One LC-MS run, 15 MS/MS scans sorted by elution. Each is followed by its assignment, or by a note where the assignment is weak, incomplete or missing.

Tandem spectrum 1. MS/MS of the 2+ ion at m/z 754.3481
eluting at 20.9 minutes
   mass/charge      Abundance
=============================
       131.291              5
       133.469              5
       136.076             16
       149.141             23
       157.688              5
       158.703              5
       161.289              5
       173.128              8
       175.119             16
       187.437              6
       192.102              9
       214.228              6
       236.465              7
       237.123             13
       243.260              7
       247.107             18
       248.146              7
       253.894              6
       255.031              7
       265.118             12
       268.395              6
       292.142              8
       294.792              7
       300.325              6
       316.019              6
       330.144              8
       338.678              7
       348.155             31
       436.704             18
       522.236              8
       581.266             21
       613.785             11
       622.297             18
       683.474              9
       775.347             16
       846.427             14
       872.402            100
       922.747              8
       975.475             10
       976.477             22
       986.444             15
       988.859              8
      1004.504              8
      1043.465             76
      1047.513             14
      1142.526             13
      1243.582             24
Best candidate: YTTVGNPH[Carbamidomethyl]NYER [75%]
Measured neutral mass: 1506.682 Da
Marked peaks:
- 872.40: y6
- 1043.47: y8
- 348.16: b3-H2O
- 1243.58: y10
- 581.27: y4
- 247.11: b2-H2O
- 436.70: y6²⁺
- 622.30: y10²⁺
- 136.08: Y immonium
- 775.35: y5
- 175.12: y1
- 986.44: y7
- 237.12: a2
- 1142.53: y9
- 265.12: b2
- 613.79: y10-NH3²⁺
- 522.24: y8²⁺
- 292.14: int PH[Carbamidomethyl]

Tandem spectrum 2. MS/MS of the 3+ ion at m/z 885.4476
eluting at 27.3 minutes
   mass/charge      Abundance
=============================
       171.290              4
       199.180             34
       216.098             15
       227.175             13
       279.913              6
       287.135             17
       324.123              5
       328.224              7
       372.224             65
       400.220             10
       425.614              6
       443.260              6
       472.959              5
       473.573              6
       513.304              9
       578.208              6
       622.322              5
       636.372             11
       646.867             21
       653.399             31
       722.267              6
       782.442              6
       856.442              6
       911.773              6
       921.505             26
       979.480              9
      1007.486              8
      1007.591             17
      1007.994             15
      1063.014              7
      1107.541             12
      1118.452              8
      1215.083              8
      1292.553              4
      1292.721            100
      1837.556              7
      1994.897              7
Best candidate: IITNAQGSC[Carbamidomethyl]GC[Carbamidomethyl]TVPTSPKEPIAPGAK [90%]
Chemical formula: C112H188N32O38S2; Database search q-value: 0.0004; Protein: DUF1573 domain-containing protein (Fjoh_1722, A5FJ62); Location: 74-99; Measured neutral mass: 2653.321 Da; Cleavage: one end was not made by the enzyme
Marked peaks:
- 1292.72: y13
- 372.22: y4
- 199.18: a2
- 653.40: y7
- 646.87: y13²⁺
- 1007.59: y10
- 287.14: int TNA
- 216.10: int TN
- 1007.99: y20²⁺ 13C
- 227.18: b2
- 636.37: y7-NH3
- 400.22: int ITNA
- 513.30: b5
- 1007.49: y20²⁺
- 1063.01: y21-NH3²⁺
- 328.22: b3
- 443.26: y5
- 782.44: y8

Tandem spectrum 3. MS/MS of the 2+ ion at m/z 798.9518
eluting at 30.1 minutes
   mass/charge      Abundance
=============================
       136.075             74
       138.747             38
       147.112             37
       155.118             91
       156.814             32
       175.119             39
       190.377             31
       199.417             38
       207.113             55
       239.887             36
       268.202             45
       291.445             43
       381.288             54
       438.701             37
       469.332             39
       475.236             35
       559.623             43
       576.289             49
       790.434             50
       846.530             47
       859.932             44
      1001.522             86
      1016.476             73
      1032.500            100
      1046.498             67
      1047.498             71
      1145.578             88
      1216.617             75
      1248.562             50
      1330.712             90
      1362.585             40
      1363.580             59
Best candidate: no confident match
Measured neutral mass: 1595.889 Da

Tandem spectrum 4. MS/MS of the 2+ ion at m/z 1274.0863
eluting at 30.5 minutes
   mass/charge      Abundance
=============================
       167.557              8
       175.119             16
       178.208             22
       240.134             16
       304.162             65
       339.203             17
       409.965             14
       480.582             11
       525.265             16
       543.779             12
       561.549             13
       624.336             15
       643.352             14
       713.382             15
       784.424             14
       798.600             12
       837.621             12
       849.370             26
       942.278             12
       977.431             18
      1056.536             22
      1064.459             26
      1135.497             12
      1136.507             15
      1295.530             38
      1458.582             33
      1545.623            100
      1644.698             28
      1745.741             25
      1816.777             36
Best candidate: AVSVTTTAATVSYC[Carbamidomethyl]ASQGNSTADER [99%]
Chemical formula: C102H167N31O43S; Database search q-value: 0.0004; Protein: Peptidase family M4, thermolysin (Fjoh_0886, A5FLJ5); Location: 680-704; Measured neutral mass: 2546.158 Da; Cleavage: one end was not made by the enzyme
Marked peaks:
- 1545.62: y14
- 304.16: y2
- 1295.53: y12
- 1816.78: y17
- 1458.58: y13
- 1644.70: y15
- 1064.46: y10
- 849.37: y8
- 1745.74: y16
- 977.43: y9
- 339.20: b4-H2O
- 175.12: y1
- 240.13: b3-H2O
- 713.38: b8-H2O
- 1136.51: y22-H2O²⁺
- 784.42: b9-H2O
- 1135.50: y11

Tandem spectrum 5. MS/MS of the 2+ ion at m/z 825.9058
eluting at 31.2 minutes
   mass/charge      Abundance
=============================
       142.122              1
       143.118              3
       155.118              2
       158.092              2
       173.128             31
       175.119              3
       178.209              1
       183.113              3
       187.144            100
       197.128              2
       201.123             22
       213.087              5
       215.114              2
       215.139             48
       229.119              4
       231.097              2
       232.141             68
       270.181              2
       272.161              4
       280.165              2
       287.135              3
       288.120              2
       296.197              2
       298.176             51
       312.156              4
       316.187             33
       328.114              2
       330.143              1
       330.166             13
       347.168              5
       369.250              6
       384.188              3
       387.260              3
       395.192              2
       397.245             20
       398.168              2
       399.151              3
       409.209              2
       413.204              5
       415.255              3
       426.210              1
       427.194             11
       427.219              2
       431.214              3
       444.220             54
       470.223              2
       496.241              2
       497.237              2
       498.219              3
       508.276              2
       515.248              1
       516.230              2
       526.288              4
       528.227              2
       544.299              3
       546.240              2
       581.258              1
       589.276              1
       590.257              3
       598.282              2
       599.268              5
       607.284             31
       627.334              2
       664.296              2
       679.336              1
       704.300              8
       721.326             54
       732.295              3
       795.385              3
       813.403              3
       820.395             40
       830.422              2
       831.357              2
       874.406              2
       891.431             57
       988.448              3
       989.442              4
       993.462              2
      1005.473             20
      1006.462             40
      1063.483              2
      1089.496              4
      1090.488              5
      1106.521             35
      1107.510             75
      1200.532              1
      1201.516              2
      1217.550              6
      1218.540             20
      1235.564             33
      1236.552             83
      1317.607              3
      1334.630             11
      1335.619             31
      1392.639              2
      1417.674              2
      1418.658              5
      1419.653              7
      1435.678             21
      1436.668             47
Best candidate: TITVETN[Deamidated]AVNYPDGR [98%]
Chemical formula: C70H111N19O27; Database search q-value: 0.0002; Protein: DUF1573 domain-containing protein (Fjoh_2277, A5FHL9); Location: 114-128; Measured neutral mass: 1649.797 Da
Marked peaks:
- 187.14: a2
- 1236.55: y11
- 1107.51: y10
- 232.14: y2
- 891.43: y8
- 444.22: y4
- 721.33: y6
- 298.18: b3-H2O
- 215.14: b2
- 1436.67: y13
- 1006.46: y9
- 820.40: y7
- 316.19: b3
- 173.13: int TV-CO
- 607.28: y5
- 1335.62: y12
- 201.12: int TV
- 1218.54: y11-H2O
- 397.25: b4-H2O
- 330.17: int TVE
- 427.19: y4-NH3
- 704.30: y6-NH3
- 1419.65: b13
- 1418.66: y13-H2O
- 213.09: int PD
- 1090.49: y10-NH3
- 347.17: y3
- 526.29: b5-H2O
- 229.12: int VE
- 1089.50: y10-H2O
- 989.44: y9-NH3
- 312.16: int TVE-H2O
- 415.26: b4
- 988.45: y9-H2O
- 1317.61: y12-H2O
- 431.21: int TVET
- 175.12: y1
- 590.26: y5-NH3
- 813.40: b8-H2O
- 387.26: a4
- 544.30: b5
- 183.11: int TV-H2O
- 627.33: b6-H2O
- 231.10: int ET
- 158.09: y1-NH3
- 874.41: y8-NH3
- 215.11: y2-NH3
- 288.12: int TN[Deamidated]A
- 197.13: b2-H2O
- 589.28: y5-H2O
- 330.14: y3-NH3
- 426.21: y4-H2O

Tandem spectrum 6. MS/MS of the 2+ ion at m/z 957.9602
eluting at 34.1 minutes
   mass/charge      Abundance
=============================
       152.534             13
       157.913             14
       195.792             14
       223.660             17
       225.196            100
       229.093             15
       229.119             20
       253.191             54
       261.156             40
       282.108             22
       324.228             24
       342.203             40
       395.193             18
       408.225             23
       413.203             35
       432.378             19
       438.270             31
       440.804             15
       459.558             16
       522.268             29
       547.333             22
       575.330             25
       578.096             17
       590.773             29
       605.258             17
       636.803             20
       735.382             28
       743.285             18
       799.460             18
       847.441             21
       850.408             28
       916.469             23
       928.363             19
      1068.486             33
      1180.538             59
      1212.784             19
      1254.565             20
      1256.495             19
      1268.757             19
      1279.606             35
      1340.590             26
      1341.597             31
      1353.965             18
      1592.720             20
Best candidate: [Delta:H(2)C(2)]-IIANHSGQSMDVNNFNK [85%]
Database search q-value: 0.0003; Protein: Predicted carbohydrate binding protein (Fjoh_4174, A5FC88); Location: 646-662; Measured neutral mass: 1913.906 Da
Marked peaks:
- 225.20: a2
- 1180.54: b11
- 253.19: b2
- 261.16: y2
- 1279.61: b12
- 1068.49: y9
- 1341.60: y12 13C
- 438.27: b4
- 590.77: b11²⁺
- 522.27: y4
- 735.38: y6
- 850.41: y7
- 1340.59: y12
- 575.33: b5
- 324.23: b3
- 408.23: y3
- 916.47: b9-H2O
- 547.33: a5
- 847.44: b8
- 229.09: int NN

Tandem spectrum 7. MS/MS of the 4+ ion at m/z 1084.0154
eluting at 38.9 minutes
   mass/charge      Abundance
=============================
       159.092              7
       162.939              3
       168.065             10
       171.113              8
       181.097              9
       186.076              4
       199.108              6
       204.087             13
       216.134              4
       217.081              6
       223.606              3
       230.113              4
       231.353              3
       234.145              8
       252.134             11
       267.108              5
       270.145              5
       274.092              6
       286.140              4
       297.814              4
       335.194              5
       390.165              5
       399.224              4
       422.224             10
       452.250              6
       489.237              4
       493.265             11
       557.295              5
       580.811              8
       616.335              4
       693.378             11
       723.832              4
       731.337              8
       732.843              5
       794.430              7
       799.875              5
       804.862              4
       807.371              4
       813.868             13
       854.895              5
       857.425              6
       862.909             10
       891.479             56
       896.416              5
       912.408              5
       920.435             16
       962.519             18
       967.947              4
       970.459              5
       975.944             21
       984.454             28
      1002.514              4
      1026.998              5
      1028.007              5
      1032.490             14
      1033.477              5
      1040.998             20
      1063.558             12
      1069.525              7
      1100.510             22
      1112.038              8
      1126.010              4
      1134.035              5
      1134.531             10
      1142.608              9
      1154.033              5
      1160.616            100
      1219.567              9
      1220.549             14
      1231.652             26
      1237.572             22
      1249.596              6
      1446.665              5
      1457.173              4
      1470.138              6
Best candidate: QNN[Deamidated]RNPFIDHPEYVNQIWGGTSSTDTQAPTAPTSLASTSK as its M+1 isotope [30%] / QN[Deamidated]NRNPFIDHPEYVNQIWGGTSSTDTQAPTAPTSLASTSK as its M+1 isotope [30%] / QNNRN[Deamidated]PFIDHPEYVNQIWGGTSSTDTQAPTAPTSLASTSK as its M+1 isotope [25%] / Q[Deamidated]NNRNPFIDHPEYVNQIWGGTSSTDTQAPTAPTSLASTSK as its M+1 isotope [5%]
Protein: Endonuclease I (Fjoh_4723, A5FAQ0); Location: 249-288; Measured neutral mass: 4332.032 Da (M+1 peak)
Marked peaks for the leading candidate:
- 1160.62: y12
- 891.48: y9
- 984.45: b16²⁺
- 1231.65: y13
- 1100.51: b9
- 1237.57: b10
- 975.94: b16-NH3²⁺
- 1041.00: b17²⁺
- 962.52: y10
- 920.44: b15²⁺
- 1032.49: b17-NH3²⁺
- 1220.55: b10-NH3
- 813.87: b13²⁺
- 1063.56: y11
- 693.38: y7
- 493.27: y5
- 252.13: int APT-H2O
- 1134.53: b18²⁺ 13C
- 422.22: y4
- 1142.61: y12-H2O
- 181.10: int PT-H2O
- 1219.57: b10-H2O
- 234.15: y2
- 731.34: int PEYVNQ
- 171.11: int PT-CO
- 580.81: y12²⁺
- 794.43: y8
- 199.11: int PT
- 217.08: int TD
- 1134.04: b18²⁺
- 1154.03: b19-NH3²⁺
- 270.15: int APT
- 557.30: int PTSLAS
- 335.19: y3
- 854.90: b14-NH3²⁺
- 390.17: int PEY
- 230.11: int TQ
- 616.34: y13²⁺
- 489.24: int PEYV
- 399.22: int PTSL
- 723.83: b12-NH3²⁺
- 804.86: b13-H2O²⁺
- 216.13: y2-H2O
- 286.14: int PTS

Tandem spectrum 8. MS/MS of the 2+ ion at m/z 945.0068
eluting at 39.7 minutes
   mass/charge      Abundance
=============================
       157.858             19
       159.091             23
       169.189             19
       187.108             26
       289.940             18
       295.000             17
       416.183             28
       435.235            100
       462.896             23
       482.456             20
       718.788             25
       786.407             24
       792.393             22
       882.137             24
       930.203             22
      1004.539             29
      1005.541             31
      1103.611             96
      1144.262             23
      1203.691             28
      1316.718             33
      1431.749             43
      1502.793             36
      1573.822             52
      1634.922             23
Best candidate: KWAADNVVLVELDYPR as its M+1 isotope [99%]
Chemical formula: C87H134N22O25; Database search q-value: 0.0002; Protein: Thioredoxin domain-containing protein (Fjoh_1422, A5FK10); Location: 70-85; Measured neutral mass: 1887.999 Da (M+1 peak)
Marked peaks:
- 435.24: y3
- 1103.61: y9
- 1573.82: y14
- 1431.75: y12
- 1502.79: y13
- 1316.72: y11
- 1005.54: y8 13C
- 1004.54: y8
- 159.09: W immonium
- 792.39: y6

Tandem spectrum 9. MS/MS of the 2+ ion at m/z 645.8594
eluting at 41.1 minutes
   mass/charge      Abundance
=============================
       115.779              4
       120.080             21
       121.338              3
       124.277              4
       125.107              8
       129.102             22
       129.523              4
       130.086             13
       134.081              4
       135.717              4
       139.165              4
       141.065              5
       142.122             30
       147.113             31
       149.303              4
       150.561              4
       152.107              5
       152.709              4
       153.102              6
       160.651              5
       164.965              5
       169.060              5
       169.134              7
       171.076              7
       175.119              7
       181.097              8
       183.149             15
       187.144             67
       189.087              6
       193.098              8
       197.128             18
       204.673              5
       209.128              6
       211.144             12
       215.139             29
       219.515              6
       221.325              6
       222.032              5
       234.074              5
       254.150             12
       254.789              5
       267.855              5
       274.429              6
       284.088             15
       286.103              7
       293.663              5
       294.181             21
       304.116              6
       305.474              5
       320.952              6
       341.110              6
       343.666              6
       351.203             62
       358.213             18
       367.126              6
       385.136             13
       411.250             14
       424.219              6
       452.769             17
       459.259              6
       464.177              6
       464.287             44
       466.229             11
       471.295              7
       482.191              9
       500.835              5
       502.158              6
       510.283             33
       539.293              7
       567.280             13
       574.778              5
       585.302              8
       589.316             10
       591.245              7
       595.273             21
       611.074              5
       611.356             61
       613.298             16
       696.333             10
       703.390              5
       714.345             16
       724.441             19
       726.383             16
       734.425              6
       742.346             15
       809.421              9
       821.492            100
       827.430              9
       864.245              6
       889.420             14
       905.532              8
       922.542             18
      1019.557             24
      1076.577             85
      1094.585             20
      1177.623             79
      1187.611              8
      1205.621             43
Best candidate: ITGD[Dehydrated]TPLFIGFK [85%]
Chemical formula: C63H95N13O16; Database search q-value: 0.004; Protein: Hypothetical lipoprotein (Fjoh_0092, A5FNU6); Location: 76-87; Measured neutral mass: 1289.704 Da
Marked peaks:
- 821.49: y7
- 1076.58: y10
- 1177.62: y11
- 187.14: a2
- 351.20: y3
- 611.36: y5
- 464.29: y4
- 510.28: y9²⁺
- 147.11: y1
- 215.14: b2
- 1019.56: y9
- 129.10: y1-H2O
- 120.08: F immonium
- 294.18: y2
- 724.44: y6
- 922.54: y8
- 197.13: b2-H2O
- 358.21: int PLF
- 452.77: y8-H2O²⁺
- 183.15: int PL-CO
- 411.25: y7²⁺
- 130.09: y1-NH3
- 567.28: b6
- 254.15: b3-H2O
- 211.14: int PL
- 589.32: y11²⁺
- 809.42: b8-H2O
- 827.43: b8
- 471.30: int PLFI
- 459.26: int TPLF

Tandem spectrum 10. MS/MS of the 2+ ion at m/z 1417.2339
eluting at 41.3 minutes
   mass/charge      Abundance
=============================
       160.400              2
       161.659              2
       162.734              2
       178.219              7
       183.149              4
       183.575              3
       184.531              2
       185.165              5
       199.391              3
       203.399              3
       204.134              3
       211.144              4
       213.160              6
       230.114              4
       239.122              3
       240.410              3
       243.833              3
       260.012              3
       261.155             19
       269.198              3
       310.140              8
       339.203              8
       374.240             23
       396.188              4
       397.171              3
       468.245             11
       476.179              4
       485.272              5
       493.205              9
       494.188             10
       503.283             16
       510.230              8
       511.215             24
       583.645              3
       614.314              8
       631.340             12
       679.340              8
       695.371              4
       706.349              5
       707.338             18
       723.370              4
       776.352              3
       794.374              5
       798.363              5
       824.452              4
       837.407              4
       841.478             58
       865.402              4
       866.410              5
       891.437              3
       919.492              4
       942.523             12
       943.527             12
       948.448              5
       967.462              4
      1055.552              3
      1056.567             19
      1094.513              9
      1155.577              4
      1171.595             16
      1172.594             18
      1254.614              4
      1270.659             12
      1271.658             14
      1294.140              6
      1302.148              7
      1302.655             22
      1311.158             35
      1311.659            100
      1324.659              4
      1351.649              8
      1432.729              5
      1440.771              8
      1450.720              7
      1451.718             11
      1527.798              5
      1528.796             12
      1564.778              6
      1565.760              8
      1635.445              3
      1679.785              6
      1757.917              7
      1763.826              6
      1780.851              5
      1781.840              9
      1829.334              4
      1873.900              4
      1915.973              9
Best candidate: IVPPN[Deamidated]SNPVSATQSGIVDNTPLQELGGK [60%] / IVPPNSN[Deamidated]PVSATQSGIVDNTPLQELGGK [35%]
Same sequence; the site is what is uncertain.
Protein: Trimeric autotransporter adhesin (Fjoh_2050, A5FI90); Location: 38-65; Measured neutral mass: 2832.453 Da
Marked peaks for the leading candidate:
- 1311.66: y26²⁺ 13C
- 841.48: y8
- 1311.16: y26²⁺
- 511.22: int PPN[Deamidated]SN
- 374.24: y4
- 1302.66: y26-NH3²⁺
- 1056.57: y10
- 261.16: y3
- 1172.59: y11 13C
- 503.28: y5
- 1171.60: y11
- 1271.66: y12 13C
- 943.53: y9 13C
- 631.34: y6
- 1270.66: y12
- 942.52: y9
- 468.25: int PLQE
- 1451.72: b15 13C
- 310.14: int PPN[Deamidated]
- 614.31: y6-NH3
- 339.20: int PLQ
- 1440.77: y14
- 1302.15: y26-H2O²⁺
- 1450.72: b15
- 213.16: b2
- 1527.80: y15
- 185.17: a2
- 706.35: b7-NH3
- 485.27: y5-H2O
- 723.37: b7
- 824.45: y8-NH3
- 695.37: a7
- 919.49: b9
- 211.14: int PL
- 183.15: int PL-CO
- 230.11: int TQ
- 397.17: int PPN[Deamidated]S
- 204.13: y2

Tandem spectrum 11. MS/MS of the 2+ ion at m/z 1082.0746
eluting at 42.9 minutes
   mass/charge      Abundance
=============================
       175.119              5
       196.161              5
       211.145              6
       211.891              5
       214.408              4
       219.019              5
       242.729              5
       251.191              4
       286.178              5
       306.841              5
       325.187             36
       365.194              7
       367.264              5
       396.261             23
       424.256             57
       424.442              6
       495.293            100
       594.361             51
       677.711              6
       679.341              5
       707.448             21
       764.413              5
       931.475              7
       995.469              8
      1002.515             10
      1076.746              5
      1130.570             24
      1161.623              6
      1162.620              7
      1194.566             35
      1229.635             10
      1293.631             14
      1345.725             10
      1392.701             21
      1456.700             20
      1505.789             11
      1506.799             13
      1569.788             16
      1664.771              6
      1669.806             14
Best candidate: [Delta:H(2)C(2)]-LAGGVAVLYVGAASEVEM[Oxidation]KEK [40%]
Measured neutral mass: 2162.135 Da
Marked peaks:
- 495.29: b6
- 424.26: b5
- 594.36: b7
- 325.19: b4
- 1194.57: y11
- 1130.57: y11-CH4SO
- 396.26: a5
- 1392.70: y13-CH4SO
- 707.45: b8
- 1456.70: y13
- 1569.79: y14
- 1293.63: y12
- 1506.80: y14-CH4SO 13C
- 1505.79: y14-CH4SO
- 1002.52: y9-CH4SO
- 1229.64: y12-CH4SO
- 995.47: y8
- 931.48: y8-CH4SO
- 211.15: b2

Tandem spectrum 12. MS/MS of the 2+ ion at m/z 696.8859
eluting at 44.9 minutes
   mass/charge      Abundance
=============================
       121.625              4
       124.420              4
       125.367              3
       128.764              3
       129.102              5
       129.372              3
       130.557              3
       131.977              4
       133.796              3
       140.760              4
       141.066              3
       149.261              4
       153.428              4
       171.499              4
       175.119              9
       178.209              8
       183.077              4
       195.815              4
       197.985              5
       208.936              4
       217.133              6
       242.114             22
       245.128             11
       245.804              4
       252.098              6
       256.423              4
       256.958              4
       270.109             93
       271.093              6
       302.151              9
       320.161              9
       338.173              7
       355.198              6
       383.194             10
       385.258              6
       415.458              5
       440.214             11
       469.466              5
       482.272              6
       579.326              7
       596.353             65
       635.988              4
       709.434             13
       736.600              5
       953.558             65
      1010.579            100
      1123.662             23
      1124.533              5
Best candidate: [Delta:H(2)C(2)]-ENIGPFIPNPIR [90%]
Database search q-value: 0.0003; Protein: Uroporphyrinogen decarboxylase (hemE, A5FLE7); Location: 90-101; Measured neutral mass: 1391.757 Da
Marked peaks:
- 1010.58: y9
- 270.11: b2
- 596.35: y5
- 953.56: y8
- 1123.66: y10
- 242.11: a2
- 709.43: y6
- 245.13: int PF
- 440.21: b4
- 383.19: b3
- 175.12: y1
- 302.15: int GPF
- 579.33: y5-NH3
- 482.27: y4-NH3
- 217.13: int PF-CO
- 252.10: b2-H2O
- 355.20: a3
- 385.26: y3

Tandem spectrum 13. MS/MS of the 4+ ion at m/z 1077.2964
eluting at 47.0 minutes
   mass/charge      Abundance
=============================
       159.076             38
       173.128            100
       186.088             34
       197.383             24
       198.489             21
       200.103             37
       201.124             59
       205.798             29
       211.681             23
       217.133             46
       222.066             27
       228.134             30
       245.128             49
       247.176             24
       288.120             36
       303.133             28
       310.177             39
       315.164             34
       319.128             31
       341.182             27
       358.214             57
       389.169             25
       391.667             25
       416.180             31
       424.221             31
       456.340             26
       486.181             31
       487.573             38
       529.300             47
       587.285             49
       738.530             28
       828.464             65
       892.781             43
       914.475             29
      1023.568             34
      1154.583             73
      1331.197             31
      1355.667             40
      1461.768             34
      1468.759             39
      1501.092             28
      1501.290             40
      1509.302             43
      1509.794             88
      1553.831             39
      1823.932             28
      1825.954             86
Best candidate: TVTGETDAQINASPFLEEFTSLKPFIINSPNDKIYNYK as its M+1 isotope [85%]
Chemical formula: C196H298N46O63; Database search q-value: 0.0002; Protein: Two component regulator three Y domain protein (Fjoh_0602, A5FMD2); Location: 1040-1077; Measured neutral mass: 4305.156 Da (M+1 peak)
Marked peaks:
- 173.13: a2
- 1509.79: y25²⁺ 13C
- 1825.95: y15
- 1154.58: y9
- 828.46: y6
- 201.12: b2
- 358.21: int PFL
- 587.29: y4
- 1509.30: y25²⁺
- 1355.67: y11
- 310.18: y2
- 1468.76: y12
- 288.12: int TGE
- 315.16: y7³⁺
- 424.22: y3
- 416.18: int TDAQ
- 341.18: b4-H2O
- 389.17: int TGET

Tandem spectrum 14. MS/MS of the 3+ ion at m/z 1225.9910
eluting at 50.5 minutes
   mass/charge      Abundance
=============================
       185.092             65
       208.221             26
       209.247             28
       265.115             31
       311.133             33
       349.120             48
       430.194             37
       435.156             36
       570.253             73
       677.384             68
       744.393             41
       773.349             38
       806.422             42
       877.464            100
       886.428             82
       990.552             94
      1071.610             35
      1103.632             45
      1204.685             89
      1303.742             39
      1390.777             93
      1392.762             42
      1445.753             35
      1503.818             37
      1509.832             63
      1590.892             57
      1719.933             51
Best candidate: [Delta:H(2)C(2)]-SASGTGTANLTIANSKLTEIESLSVTLLAESVKSEK [40%]
Measured neutral mass: 3674.951 Da
Marked peaks:
- 877.46: y8
- 990.55: y9
- 1390.78: y13
- 1204.69: y11
- 886.43: b10
- 570.25: b7-H2O
- 677.38: y6
- 185.09: b2
- 1590.89: y15
- 1719.93: y16
- 1103.63: y10
- 806.42: y7
- 1303.74: y12
- 773.35: b9
- 430.19: b5
- 311.13: b4-H2O

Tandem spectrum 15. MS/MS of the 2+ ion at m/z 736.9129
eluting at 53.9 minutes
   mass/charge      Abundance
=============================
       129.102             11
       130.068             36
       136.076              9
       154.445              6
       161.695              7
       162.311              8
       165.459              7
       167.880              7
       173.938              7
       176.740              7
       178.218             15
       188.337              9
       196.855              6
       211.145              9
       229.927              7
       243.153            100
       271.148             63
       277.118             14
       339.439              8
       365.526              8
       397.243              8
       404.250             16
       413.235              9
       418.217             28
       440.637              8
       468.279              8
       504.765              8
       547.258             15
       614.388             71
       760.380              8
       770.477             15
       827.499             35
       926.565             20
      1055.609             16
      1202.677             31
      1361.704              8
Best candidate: [Delta:H(2)C(2)]-IMFEVGGVPLSVAK [85%]
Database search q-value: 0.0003; Protein: Large ribosomal subunit protein uL16 (rplP, A5FMZ3); Location: 104-117; Measured neutral mass: 1471.811 Da
Marked peaks:
- 243.15: a2
- 614.39: y6
- 271.15: b2
- 827.50: y9
- 1202.68: y12
- 418.22: b3
- 926.57: y10
- 404.25: y4
- 1055.61: y11
- 547.26: b4
- 770.48: y8
- 277.12: int FE
- 129.10: y1-H2O
- 211.15: int PL
- 468.28: int PLSVA
- 397.24: int VPLS

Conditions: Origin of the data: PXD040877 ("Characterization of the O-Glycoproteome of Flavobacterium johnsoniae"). In terms of species, the sample is from Flavobacterium johnsoniae UW101. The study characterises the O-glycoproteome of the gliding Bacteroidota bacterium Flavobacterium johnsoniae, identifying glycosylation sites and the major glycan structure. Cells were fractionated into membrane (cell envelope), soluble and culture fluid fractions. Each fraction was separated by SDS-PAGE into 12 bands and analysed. Digestion protease: trypsin. The mass spectrometer was Orbitrap Fusion Lumos.